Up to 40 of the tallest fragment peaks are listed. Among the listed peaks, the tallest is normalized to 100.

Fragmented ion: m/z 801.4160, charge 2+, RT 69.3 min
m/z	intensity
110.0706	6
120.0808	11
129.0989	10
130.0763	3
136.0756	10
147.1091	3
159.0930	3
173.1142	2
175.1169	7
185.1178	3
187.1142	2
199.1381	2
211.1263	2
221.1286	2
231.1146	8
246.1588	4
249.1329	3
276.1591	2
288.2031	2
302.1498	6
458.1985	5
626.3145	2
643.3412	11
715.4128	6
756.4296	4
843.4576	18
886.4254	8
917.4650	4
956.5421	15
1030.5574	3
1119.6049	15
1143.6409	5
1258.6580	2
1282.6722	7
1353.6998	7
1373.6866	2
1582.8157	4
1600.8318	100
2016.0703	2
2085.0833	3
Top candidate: FTAYYLSLPEELR
Confidence in the match: 99%
Modifications: none | Chemical formula: C76H112N16O22 | Mass error: +2.3 ppm | Intensity explained: 40% | Bonds covered: 9 of 12 | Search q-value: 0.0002 | Protein: Asparagine synthetase [glutamine-hydrolyzing] (AOXY_G5609, A0AAD8GEZ4) | Position in protein: 425-437 | Neutral mass: 1600.817 Da | Stretches of unproven order: F1-T2, P9-E11
Assignments: y1 175.1169, y2 288.2031, y5 643.3412, y6 756.4296, y7 843.4576, y8 956.5421, y9 1119.6049, y10 1282.6722, y11 1353.6998, y5-NH3 626.3145, b2-H2O 231.1146, b3-H2O 302.1498, a2 221.1286, imm. F 120.0808, imm. Y 136.0756

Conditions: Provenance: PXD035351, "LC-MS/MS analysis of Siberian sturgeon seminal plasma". The biological material was derived from Acipenser baerii. Sample conditions: material: seminal plasma; treatment: LH-RH injection. The sample was digested using trypsin. Recorded on Orbitrap Exploris 480.